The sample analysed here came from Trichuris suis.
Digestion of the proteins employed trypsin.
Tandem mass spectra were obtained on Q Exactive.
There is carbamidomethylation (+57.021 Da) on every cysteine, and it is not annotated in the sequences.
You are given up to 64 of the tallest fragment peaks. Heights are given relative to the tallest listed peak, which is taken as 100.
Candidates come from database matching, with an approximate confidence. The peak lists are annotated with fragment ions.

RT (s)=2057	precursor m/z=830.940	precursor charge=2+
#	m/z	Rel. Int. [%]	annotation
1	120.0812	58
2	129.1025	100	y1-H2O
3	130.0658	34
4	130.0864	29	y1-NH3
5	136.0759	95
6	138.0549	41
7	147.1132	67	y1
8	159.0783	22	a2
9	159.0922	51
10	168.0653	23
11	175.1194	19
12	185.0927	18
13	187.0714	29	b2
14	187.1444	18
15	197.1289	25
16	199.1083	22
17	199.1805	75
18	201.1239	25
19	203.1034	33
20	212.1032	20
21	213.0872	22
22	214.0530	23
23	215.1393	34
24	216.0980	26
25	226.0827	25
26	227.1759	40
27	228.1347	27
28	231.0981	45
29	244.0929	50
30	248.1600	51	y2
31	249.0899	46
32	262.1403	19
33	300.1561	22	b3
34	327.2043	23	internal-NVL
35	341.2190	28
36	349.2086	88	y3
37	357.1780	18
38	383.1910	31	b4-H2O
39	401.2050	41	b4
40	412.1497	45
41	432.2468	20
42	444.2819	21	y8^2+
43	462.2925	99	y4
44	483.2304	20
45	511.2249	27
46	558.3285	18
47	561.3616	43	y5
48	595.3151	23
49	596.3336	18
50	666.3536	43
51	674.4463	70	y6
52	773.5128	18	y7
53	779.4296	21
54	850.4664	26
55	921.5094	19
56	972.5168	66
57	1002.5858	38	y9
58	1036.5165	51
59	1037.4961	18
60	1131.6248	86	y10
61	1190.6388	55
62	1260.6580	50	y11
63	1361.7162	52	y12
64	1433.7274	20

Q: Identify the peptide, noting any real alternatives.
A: ADITEEDNVLVLTTK
Certainty: 0.99

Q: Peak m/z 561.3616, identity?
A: mz=561.3616; ion=y5; description=the last 5 residues (VLTTK), charge 1+

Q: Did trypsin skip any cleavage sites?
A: No, none.

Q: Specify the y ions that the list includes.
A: y1, y2, y3, y4, y5, y6, y7, y8, y9, y10, y11 and y12.

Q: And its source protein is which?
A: Protein disulfide-isomerase (M513_06612, A0A085N2H7), residues 18 to 32.